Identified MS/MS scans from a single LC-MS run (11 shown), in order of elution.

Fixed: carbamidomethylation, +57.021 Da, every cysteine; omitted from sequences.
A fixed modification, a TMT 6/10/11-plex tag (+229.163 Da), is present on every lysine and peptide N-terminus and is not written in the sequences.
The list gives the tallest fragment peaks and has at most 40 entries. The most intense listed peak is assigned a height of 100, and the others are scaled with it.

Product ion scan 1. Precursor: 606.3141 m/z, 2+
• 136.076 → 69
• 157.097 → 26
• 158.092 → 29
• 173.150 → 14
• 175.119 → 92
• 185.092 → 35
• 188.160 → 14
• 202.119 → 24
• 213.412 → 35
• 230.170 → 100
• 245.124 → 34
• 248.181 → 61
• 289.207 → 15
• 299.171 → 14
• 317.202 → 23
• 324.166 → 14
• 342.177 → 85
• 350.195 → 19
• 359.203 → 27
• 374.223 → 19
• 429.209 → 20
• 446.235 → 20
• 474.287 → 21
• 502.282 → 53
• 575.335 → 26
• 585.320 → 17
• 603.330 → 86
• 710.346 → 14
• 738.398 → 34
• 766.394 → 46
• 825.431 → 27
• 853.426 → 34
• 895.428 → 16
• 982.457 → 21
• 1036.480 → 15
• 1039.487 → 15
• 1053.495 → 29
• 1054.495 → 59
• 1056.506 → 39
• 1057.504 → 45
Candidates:
1) SGQTYSPSR | very high, 99%
PTMs: only the fixed ones
Fragment annotation: 136.076 [immonium Y]; 157.097 [internal SP-CO]; 158.092 [y1-NH3]; 175.119 [y1]; 185.092 [internal SP]; 230.170 [intact tag]; 245.124 [y2-NH3]; 289.207 [a1]; 317.202 [b1]; 342.177 [y3-NH3]; 359.203 [y3]; 374.223 [b2]; 429.209 [y4-NH3]; 446.235 [y4]; 474.287 [a3]; 502.282 [b3]; 575.335 [a4]; 585.320 [b4-H2O]; 603.330 [b4]; 710.346 [y6]; 738.398 [a5]; 766.394 [b5]; 825.431 [a6]; 853.426 [b6]; 895.428 [y8]

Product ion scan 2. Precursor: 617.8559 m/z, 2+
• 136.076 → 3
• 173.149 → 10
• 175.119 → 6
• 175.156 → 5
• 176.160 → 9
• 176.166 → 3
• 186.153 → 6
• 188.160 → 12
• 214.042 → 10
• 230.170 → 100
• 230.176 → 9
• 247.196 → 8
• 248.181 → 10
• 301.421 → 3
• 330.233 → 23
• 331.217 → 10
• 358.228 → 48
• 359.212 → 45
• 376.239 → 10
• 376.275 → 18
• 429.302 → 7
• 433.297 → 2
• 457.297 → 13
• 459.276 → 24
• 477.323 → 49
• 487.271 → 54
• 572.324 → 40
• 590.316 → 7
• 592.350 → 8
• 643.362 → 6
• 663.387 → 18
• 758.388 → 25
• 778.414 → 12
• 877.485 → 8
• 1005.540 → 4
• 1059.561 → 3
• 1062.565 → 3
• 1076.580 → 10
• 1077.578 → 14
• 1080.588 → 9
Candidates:
1) QVDADTK | very high, 99%
PTMs: only the fixed ones
Fragment annotation: 230.170 [intact tag]; 330.233 [a1]; 358.228 [b1]; 376.275 [y1]; 429.302 [a2]; 457.297 [b2]; 477.323 [y2]; 572.324 [b3]; 592.350 [y3]; 643.362 [b4]; 663.387 [y4]; 758.388 [b5]; 778.414 [y5]; 877.485 [y6]

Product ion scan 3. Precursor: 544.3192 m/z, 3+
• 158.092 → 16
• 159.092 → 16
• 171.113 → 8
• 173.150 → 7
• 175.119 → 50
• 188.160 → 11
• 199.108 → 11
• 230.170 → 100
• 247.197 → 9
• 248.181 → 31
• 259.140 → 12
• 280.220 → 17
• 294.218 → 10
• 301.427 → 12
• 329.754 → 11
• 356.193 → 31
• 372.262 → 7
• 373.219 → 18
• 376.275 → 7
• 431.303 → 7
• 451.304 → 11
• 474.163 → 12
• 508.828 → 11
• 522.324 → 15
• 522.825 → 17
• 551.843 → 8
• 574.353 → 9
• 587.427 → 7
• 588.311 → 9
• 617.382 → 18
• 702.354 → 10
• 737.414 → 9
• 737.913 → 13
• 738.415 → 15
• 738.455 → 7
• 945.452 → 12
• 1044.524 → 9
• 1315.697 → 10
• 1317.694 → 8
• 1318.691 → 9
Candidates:
1) KVGWNSQPTR | very high, 99%
PTMs: only the fixed ones
Fragment annotation: 158.092 [y1-NH3]; 159.092 [immonium W]; 175.119 [y1]; 230.170 [intact tag]; 259.140 [y2-NH3]; 294.218 [b1²⁺]; 356.193 [y3-NH3]; 372.262 [b3²⁺]; 373.219 [y3]; 522.324 [b5²⁺]; 522.825 [b5²⁺+i]; 587.427 [b1]; 588.311 [y5]; 702.354 [y6]; 945.452 [y8]; 1044.524 [y9]

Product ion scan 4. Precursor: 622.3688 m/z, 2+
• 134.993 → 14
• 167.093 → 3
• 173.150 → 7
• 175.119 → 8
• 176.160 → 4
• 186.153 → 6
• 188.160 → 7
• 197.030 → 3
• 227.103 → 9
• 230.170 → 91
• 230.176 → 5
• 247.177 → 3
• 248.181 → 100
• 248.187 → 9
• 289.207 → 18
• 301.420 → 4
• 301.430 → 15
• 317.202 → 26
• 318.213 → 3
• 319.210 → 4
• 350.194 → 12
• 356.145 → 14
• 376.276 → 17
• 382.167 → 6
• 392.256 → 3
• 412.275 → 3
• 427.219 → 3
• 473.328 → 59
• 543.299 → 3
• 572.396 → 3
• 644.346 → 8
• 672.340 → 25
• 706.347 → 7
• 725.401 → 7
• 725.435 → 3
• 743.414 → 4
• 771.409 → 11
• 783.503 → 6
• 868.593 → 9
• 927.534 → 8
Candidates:
1) SPEEVPK | very high, 98%
PTMs: only the fixed ones
Fragment annotation: 230.170 [intact tag]; 289.207 [a1]; 317.202 [b1]; 356.145 [internal PEE]; 376.276 [y1]; 473.328 [y2]; 543.299 [b3]; 572.396 [y3]; 644.346 [a4]; 672.340 [b4]; 743.414 [a5]; 771.409 [b5]; 927.534 [y6]

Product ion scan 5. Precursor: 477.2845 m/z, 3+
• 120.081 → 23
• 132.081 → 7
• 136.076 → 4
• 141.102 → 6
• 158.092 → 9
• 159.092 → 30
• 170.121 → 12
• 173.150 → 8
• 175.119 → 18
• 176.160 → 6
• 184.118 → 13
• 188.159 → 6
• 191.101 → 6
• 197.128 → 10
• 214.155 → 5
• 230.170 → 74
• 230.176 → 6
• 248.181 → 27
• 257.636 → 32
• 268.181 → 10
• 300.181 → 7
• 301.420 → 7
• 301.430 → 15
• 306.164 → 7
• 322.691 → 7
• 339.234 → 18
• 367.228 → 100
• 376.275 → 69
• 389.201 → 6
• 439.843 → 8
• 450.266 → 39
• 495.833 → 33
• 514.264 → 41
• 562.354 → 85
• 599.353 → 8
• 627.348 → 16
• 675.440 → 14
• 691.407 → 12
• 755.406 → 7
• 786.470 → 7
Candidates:
1) HM(ox)LQIWK | very high, 99%
PTMs: oxidation on M2
Fragment annotation: 159.092 [immonium W]; 184.118 [b1²⁺]; 230.170 [intact tag]; 257.636 [b2²⁺]; 339.234 [a1]; 367.228 [b1]; 376.275 [y1]; 450.266 [b2-CH4SO]; 514.264 [b2]; 562.354 [y2]; 599.353 [a3]; 627.348 [b3]; 675.440 [y3]; 691.407 [b4-CH4SO]; 755.406 [b4]; 786.470 [y4-NH3]

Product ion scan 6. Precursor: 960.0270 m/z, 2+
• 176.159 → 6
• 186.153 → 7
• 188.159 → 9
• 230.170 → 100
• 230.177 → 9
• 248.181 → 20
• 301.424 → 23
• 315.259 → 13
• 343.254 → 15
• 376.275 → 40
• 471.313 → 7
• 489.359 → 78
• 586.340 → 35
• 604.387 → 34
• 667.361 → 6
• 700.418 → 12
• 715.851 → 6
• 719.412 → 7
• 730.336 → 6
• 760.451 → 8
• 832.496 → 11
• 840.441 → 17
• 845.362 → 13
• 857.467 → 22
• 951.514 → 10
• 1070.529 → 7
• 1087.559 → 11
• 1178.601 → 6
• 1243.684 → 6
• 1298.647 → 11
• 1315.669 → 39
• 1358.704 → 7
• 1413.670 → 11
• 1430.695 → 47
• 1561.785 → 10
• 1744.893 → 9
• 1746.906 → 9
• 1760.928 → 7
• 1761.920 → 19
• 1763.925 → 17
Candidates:
1) LQDRDTEIDDLK | very high, 99%
PTMs: only the fixed ones
Fragment annotation: 230.170 [intact tag]; 315.259 [a1]; 343.254 [b1]; 376.275 [y1]; 471.313 [b2]; 489.359 [y2]; 586.340 [b3]; 604.387 [y3]; 667.361 [y9²⁺]; 715.851 [b10²⁺]; 719.412 [y4]; 832.496 [y5]; 840.441 [b5-NH3]; 857.467 [b5]; 951.514 [precursor-NH3²⁺]; 1070.529 [b7-NH3]; 1087.559 [b7]; 1298.647 [b9-NH3]; 1315.669 [b9]; 1413.670 [b10-NH3]; 1430.695 [b10]

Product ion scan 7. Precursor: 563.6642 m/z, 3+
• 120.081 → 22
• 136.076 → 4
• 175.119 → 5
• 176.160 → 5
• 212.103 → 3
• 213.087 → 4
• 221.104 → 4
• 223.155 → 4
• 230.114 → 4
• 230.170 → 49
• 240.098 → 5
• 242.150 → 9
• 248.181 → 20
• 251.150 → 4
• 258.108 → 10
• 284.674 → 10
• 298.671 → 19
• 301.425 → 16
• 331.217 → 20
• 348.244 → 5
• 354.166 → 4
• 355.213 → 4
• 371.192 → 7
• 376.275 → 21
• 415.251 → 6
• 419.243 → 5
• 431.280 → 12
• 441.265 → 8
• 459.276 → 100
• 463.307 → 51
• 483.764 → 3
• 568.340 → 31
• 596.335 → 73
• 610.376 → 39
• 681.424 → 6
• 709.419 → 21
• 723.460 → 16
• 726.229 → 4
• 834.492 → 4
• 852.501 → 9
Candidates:
1) TQHLQELFSK | very high, 99%
PTMs: only the fixed ones
Fragment annotation: 120.081 [immonium F]; 223.155 [internal HL-CO]; 230.114 [internal QE-CO]; 230.170 [intact tag]; 240.098 [internal QE-H2O]; 242.150 [internal LQ]; 251.150 [internal HL]; 258.108 [internal QE]; 298.671 [b3²⁺]; 331.217 [b1]; 355.213 [b4²⁺]; 371.192 [internal LQE]; 376.275 [y1]; 419.243 [b5²⁺]; 431.280 [a2]; 441.265 [b2-H2O]; 459.276 [b2]; 463.307 [y2]; 483.764 [b6²⁺]; 568.340 [a3]; 596.335 [b3]; 610.376 [y3]; 681.424 [a4]; 709.419 [b4]; 723.460 [y4]; 834.492 [y5-H2O]; 852.501 [y5]

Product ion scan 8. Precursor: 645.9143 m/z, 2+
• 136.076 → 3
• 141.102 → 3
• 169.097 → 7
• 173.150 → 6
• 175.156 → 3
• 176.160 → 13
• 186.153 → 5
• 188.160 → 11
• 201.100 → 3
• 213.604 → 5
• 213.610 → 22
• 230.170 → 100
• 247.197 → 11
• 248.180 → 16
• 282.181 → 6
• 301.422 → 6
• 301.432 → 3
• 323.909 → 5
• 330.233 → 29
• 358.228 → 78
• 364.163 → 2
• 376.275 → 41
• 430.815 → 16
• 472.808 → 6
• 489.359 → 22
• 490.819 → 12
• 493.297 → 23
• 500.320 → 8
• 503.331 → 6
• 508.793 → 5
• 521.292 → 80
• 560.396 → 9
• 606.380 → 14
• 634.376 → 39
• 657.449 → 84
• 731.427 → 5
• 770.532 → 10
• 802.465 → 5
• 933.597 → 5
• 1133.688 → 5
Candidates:
1) QYLPALK | very high, 99%
PTMs: only the fixed ones
Fragment annotation: 136.076 [immonium Y]; 141.102 [internal PA-CO]; 169.097 [internal PA]; 230.170 [intact tag]; 282.181 [internal LPA]; 330.233 [a1]; 358.228 [b1]; 376.275 [y1]; 489.359 [y2]; 493.297 [a2]; 521.292 [b2]; 560.396 [y3]; 606.380 [a3]; 634.376 [b3]; 657.449 [y4]; 731.427 [b4]; 770.532 [y5]; 802.465 [b5]; 933.597 [y6]

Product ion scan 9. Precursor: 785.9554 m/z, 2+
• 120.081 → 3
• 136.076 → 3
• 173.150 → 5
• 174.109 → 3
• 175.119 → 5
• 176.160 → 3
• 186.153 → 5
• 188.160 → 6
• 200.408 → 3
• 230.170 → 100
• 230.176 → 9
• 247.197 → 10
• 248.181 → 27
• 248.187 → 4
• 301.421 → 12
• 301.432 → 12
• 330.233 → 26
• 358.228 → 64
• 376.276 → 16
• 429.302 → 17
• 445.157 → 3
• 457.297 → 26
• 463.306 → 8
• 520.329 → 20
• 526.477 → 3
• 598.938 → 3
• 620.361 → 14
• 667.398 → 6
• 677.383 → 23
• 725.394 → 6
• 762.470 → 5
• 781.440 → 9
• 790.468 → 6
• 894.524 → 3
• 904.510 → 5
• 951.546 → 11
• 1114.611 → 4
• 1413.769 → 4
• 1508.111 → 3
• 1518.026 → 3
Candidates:
1) QVYGLNFGSK | very high, 99%
PTMs: only the fixed ones
Fragment annotation: 120.081 [immonium F]; 136.076 [immonium Y]; 230.170 [intact tag]; 330.233 [a1]; 358.228 [b1]; 376.276 [y1]; 429.302 [a2]; 457.297 [b2]; 463.306 [y2]; 520.329 [y3]; 620.361 [b3]; 667.398 [y4]; 677.383 [b4]; 762.470 [a5]; 781.440 [y5]; 790.468 [b5]; 894.524 [y6]; 904.510 [b6]; 951.546 [y7]; 1114.611 [y8]

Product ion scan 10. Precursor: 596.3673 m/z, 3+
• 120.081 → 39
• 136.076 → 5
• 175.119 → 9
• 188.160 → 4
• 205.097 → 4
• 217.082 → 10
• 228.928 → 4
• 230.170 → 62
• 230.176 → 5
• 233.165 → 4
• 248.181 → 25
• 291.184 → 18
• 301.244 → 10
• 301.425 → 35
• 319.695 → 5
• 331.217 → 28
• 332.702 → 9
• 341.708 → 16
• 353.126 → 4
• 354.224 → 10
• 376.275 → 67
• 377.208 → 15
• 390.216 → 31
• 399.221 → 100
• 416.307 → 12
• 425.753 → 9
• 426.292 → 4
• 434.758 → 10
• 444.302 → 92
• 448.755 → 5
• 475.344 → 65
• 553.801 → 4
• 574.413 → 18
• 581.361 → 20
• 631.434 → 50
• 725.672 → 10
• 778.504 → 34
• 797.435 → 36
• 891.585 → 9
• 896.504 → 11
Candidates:
1) TIHTDVLFGVVK | very high, 99%
PTMs: only the fixed ones
Fragment annotation: 120.081 [immonium F]; 205.097 [internal FG]; 217.082 [internal TD]; 230.170 [intact tag]; 291.184 [b3²⁺]; 331.217 [b1]; 332.702 [b4-H2O²⁺]; 341.708 [b4²⁺]; 376.275 [y1]; 390.216 [b5-H2O²⁺]; 399.221 [b5²⁺]; 416.307 [a2]; 426.292 [b2-H2O]; 444.302 [b2]; 448.755 [b6²⁺]; 475.344 [y2]; 574.413 [y3]; 581.361 [b3]; 631.434 [y4]; 778.504 [y5]; 797.435 [b5]; 891.585 [y6]; 896.504 [b6]

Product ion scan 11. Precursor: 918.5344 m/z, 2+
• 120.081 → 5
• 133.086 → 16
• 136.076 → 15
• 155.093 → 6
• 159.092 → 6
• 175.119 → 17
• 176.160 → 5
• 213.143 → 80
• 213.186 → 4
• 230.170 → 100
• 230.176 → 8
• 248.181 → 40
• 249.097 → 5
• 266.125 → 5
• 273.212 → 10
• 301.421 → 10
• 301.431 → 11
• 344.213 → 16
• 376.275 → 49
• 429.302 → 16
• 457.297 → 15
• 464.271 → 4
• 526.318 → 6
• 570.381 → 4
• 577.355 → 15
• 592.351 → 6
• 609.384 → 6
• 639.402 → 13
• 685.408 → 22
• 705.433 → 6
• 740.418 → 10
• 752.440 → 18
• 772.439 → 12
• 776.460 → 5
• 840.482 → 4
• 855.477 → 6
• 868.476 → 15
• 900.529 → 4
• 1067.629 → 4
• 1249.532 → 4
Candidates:
1) NLLDSM(ox)VLITDK | very high, 99%
PTMs: oxidation on M6
Fragment annotation: 230.170 [intact tag]; 344.213 [b1]; 376.275 [y1]; 429.302 [a2]; 457.297 [b2]; 570.381 [b3]; 592.351 [y3]; 685.408 [b4]; 705.433 [y4]; 772.439 [b5]; 855.477 [b6-CH4SO]; 1067.629 [b8-CH4SO]

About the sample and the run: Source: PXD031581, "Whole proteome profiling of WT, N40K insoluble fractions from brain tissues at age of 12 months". The sample is from Mus musculus. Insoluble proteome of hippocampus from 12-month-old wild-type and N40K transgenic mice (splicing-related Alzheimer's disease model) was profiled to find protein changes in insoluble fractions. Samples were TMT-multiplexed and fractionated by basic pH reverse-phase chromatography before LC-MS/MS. Experimental condition: run type: fraction series; material: hippocampus; time: 12 months of age; extract: RIPA-insoluble fraction (8 M urea, 2% SDS); tmt mix: wild type and N40K transgenic; fraction: 28. Digestion: trypsin. Fragmentation by HCD; spectra measured on Q Exactive HF.